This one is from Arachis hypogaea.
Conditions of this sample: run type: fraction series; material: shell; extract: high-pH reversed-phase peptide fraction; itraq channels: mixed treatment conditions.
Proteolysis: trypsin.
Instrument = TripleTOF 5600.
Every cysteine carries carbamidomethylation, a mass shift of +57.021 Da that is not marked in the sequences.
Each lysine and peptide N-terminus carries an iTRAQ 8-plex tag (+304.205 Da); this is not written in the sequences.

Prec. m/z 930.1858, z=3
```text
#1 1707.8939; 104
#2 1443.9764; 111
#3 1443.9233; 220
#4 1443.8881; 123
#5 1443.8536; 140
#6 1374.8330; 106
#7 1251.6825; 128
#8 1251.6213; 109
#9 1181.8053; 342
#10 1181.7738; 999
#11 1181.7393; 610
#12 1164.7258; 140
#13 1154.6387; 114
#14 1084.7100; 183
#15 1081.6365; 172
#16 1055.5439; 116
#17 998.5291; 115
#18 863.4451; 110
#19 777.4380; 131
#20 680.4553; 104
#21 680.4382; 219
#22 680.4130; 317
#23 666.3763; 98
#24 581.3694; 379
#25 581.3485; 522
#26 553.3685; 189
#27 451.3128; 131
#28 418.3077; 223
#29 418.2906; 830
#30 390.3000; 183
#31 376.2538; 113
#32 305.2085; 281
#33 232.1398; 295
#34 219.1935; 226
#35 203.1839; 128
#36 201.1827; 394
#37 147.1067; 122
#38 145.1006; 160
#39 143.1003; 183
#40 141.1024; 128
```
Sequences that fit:
  AESGKPPVYPVGPLVNVEN[+0.9840]GR 0.75
  AESGKPPVYPVGPLVN[+0.9840]VENGR 0.05
Too few site-determining ions to place the modification firmly.
Ions assigned for the leading candidate:
```text
#1 1707.8939; 104 = y_16
#2 1443.9764; 111 = ?
#3 1443.9233; 220 = ?
#4 1443.8881; 123 = ?
#5 1443.8536; 140 = ?
#6 1374.8330; 106 = b_8
#7 1251.6825; 128 = y_12
#8 1251.6213; 109 = ?
#9 1181.8053; 342 = ?
#10 1181.7738; 999 = ?
#11 1181.7393; 610 = ?
#12 1164.7258; 140 = ?
#13 1154.6387; 114 = y_11
#14 1084.7100; 183 = ?
#15 1081.6365; 172 = b_5
#16 1055.5439; 116 = y_10
#17 998.5291; 115 = y_9
#18 863.4451; 110 = ?
#19 777.4380; 131 = ?
#20 680.4553; 104 = ?
#21 680.4382; 219 = ?
#22 680.4130; 317 = ?
#23 666.3763; 98 = ?
#24 581.3694; 379 = ?
#25 581.3485; 522 = b_6-NH3²⁺
#26 553.3685; 189 = ?
#27 451.3128; 131 = ?
#28 418.3077; 223 = ?
#29 418.2906; 830 = ?
#30 390.3000; 183 = ?
#31 376.2538; 113 = b_1
#32 305.2085; 281 = ?
#33 232.1398; 295 = y_2
#34 219.1935; 226 = ?
#35 203.1839; 128 = ?
#36 201.1827; 394 = ?
#37 147.1067; 122 = ?
#38 145.1006; 160 = ?
#39 143.1003; 183 = ?
#40 141.1024; 128 = ?
```